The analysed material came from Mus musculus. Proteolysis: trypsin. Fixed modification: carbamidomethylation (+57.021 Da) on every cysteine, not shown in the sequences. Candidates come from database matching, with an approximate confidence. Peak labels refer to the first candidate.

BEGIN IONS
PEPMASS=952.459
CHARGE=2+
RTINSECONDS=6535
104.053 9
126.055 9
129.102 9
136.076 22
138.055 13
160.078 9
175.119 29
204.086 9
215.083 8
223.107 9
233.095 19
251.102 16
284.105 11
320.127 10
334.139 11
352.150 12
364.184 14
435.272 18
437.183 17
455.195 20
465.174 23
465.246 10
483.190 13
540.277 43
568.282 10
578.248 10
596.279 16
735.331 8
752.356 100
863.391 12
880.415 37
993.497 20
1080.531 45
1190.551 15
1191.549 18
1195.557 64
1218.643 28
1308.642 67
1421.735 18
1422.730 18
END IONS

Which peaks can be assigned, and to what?
ion	m/z
y1 +R	175.119
y4 +TTY	540.277
y6 +PD	752.356
y7 +Q	880.415
y8 +L	993.497
y9 +S	1080.531
y10 +D	1195.557
y11 +I	1308.642
y12 +I	1421.735
b2 +MT	233.095
b3 +S	320.127
b4 +Y	483.190
b5 +I	596.279
y6-NH3	735.331
y7-NH3	863.391
b2-H2O	215.083
a4	455.195
a5	568.282
int(SY-CO)	223.107
int(SY)	251.102
int(TSY-H2O)	334.139
int(TSY)	352.150
int(SYI)	364.184
int(PDTTY)	578.248
M immonium	104.053
Y immonium	136.076
y12 isotope	1422.730

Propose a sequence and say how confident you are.
MTSYIIDSLQPDTTYR, very strong

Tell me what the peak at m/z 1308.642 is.
The peak at m/z 1308.642 is the ion y11, which here means the last 11 residues (IDSLQPDTTYR), charge 1+.

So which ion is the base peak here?
m/z 752.356: y6, the last 6 residues (PDTTYR), charge 1+.

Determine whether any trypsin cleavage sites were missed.
Count: 0.